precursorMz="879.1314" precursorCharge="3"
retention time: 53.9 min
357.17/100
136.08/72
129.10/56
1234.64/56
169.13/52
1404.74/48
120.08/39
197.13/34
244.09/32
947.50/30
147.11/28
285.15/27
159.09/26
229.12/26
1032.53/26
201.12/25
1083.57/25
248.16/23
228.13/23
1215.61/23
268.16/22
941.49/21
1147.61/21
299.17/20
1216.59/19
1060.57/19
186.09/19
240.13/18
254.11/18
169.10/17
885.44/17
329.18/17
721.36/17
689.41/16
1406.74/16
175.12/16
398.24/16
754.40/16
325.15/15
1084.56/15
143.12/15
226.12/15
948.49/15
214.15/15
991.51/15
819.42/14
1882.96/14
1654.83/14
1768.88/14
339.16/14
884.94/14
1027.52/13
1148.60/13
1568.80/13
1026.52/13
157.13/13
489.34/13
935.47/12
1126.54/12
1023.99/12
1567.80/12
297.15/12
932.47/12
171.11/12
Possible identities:
* IDQINAVLNSYGISSIEEAEKITK (99%)
PTMs: none | Calculated monoisotopic mass: 2634.3752 Da | Explained intensity: 62% | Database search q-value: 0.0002 | Precursor neutral mass: 2634.372 Da | Stretches of unproven order: I1-D2, N5-V7, G12-I13, A19-E20, K21-I22
Peak annotations: 129.10 = y1-18, 136.08 = immonium Y, 143.12 = internal-AV-28, 147.11 = y1, 171.11 = internal-AV, 186.09 = internal-NA, 201.12 = a2, 228.13 = internal-IN, 229.12 = b2, 244.09 = internal-DQ, 248.16 = y2, 285.15 = internal-NAV, 299.17 = internal-INA, 329.18 = a3, 339.16 = b3-18, 357.17 = b3, 398.24 = internal-INAV, 489.34 = y4, 689.41 = y6, 754.40 = b7, 819.42 = y15-17^2+, 884.94 = y16^2+, 885.44 = y16^2+ M+1, 932.47 = y17-18^2+, 941.49 = y17^2+, 947.50 = y8, 1060.57 = y9, 1083.57 = y20^2+, 1147.61 = y10, 1234.64 = y11, 1404.74 = y13, 1567.80 = y14, 1568.80 = y14 M+1, 1654.83 = y15, 1768.88 = y16

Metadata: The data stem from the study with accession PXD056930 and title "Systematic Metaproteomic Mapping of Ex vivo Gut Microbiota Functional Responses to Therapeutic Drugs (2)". The digesting enzyme was trypsin. Acquisition details: instrument Orbitrap Exploris 480, fragmentation HCD.